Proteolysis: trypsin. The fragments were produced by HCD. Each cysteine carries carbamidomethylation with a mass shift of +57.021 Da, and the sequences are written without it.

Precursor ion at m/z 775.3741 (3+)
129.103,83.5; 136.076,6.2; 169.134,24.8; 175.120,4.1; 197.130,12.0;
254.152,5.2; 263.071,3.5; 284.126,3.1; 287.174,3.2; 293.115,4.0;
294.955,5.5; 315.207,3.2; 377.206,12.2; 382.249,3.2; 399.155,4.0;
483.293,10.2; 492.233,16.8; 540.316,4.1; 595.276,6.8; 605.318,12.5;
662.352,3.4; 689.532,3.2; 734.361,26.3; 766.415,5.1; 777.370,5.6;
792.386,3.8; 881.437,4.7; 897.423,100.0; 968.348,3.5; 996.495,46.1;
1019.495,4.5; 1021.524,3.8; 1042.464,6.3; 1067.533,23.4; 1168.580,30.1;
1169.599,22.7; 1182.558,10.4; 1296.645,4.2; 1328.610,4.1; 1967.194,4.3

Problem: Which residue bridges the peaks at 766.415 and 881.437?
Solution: The difference is 115.022, which corresponds to aspartate (D), residue mass 115.027.

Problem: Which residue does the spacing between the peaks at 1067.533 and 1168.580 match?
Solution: The separation is 101.047, consistent with threonine (T) at residue mass 101.048.

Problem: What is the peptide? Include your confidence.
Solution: SAKPVGPEDM[Oxidation]GATAVYELDTEK
Estimated confidence: 0.99

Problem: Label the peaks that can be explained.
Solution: 129.103 -> y_1-H2O | 136.076 -> Y immonium | 169.134 -> internal PV-CO | 197.130 -> internal PV | 254.152 -> internal PVG | 263.071 -> internal DM[Oxidation] | 284.126 -> internal GPE | 287.174 -> b_3 | 293.115 -> internal YE | 377.206 -> y_3 | 382.249 -> internal KPVG | 399.155 -> internal GPED | 483.293 -> b_5 | 492.233 -> y_4 | 540.316 -> b_6 | 595.276 -> internal PVGPED | 605.318 -> y_5 | 734.361 -> y_6 | 766.415 -> b_8 | 881.437 -> b_9 | 897.423 -> y_7 | 996.495 -> y_8 | 1067.533 -> y_9 | 1168.580 -> y_10 | 1296.645 -> y_12 | 1328.610 -> b_14

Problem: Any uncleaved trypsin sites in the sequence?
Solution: No.

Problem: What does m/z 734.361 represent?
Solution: The ion y_6 gives the peak at m/z 734.361; it corresponds to the last 6 residues (ELDTEK), charge 1+.

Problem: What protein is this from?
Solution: E3 ubiquitin-protein ligase RNF113A (RNF113A, O15541), residues 105 to 126.